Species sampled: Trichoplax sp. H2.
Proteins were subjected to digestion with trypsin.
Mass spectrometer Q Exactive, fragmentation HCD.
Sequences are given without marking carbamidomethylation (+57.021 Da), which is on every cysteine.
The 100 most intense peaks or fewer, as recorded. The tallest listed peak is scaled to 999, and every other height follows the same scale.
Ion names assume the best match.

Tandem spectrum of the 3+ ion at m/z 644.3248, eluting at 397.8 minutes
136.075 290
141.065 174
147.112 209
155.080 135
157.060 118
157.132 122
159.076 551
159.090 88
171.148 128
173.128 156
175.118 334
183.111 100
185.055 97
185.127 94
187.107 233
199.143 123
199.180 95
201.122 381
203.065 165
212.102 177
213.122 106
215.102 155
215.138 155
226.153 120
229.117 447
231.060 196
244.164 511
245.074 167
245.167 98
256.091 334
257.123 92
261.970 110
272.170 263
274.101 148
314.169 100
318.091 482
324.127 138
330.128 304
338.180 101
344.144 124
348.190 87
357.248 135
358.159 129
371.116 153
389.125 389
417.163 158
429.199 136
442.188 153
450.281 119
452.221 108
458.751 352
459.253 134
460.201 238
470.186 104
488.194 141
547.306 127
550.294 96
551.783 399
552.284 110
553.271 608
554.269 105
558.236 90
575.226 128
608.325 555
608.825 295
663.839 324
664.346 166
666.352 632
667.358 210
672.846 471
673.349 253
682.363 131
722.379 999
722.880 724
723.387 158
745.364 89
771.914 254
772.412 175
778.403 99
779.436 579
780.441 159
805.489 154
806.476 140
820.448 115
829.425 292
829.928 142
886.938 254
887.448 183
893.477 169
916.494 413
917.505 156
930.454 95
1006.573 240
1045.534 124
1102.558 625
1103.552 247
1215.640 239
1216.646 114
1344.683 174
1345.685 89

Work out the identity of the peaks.
136.08 is immonium Y, 141.07 is b2-H2O, 159.08 is b2, 171.15 is int(VV-CO), 175.12 is y1, 185.06 is int(SD-H2O), 187.11 is int(DV-CO), 199.14 is int(VV), 201.12 is int(VE-CO), 203.07 is int(SD), 215.10 is int(DV), 215.14 is int(IT), 229.12 is int(VE), 231.06 is int(DD), 256.09 is b3-H2O, 274.10 is b3, 314.17 is int(DVV), 318.09 is int(SDD), 324.13 is int(GEH), 330.13 is int(DDV), 338.18 is y2, 371.12 is b4-H2O, 389.13 is b4, 452.22 is y3, 458.75 is y7 2+, 459.25 is y7 2+ 13C, 460.20 is a5, 470.19 is b5-H2O, 488.19 is b5, 551.78 is y9 2+, 552.28 is y9 2+ 13C, 553.27 is y4, 554.27 is y4 13C, 608.33 is y10 2+, 608.83 is y10 2+ 13C, 663.84 is y11-H2O 2+, 664.35 is y11-H2O 2+ 13C, 666.35 is y5, 667.36 is y5 13C, 672.85 is y11 2+, 673.35 is y11 2+ 13C, 722.38 is y12 2+, 722.88 is y12 2+ 13C, 723.39 is y12 2+ 13C2, 771.91 is y13 2+, 772.41 is y13 2+ 13C, 779.44 is y6, 780.44 is y6 13C, 829.43 is y14 2+, 829.93 is y14 2+ 13C, 886.94 is y15 2+, 916.49 is y7, 917.51 is y7 13C, 930.45 is y16 2+, 1045.53 is y8, 1102.56 is y9, 1215.64 is y10, 1216.65 is y10 13C, 1344.68 is y11, 1345.69 is y11 13C

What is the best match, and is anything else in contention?
ASDDVVELGEHLITNYR
Confidence in the match: 0.99

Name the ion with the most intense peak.
The identity of the m/z 722.379 peak is y12 2+: the last 12 residues (VELGEHLITNYR), charge 2+.

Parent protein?
ER membrane protein complex subunit 2 (TRIADDRAFT_28044, B3S1Y5, Trichoplax adhaerens), residues 25 to 41.

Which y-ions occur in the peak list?
y1, y2, y3, y4, y5, y6, y7, y8, y9, y10, y11, y12, y13, y14, y15 and y16.

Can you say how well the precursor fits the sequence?
Calculated m/z 644.3217 implies an error of +4.8 ppm.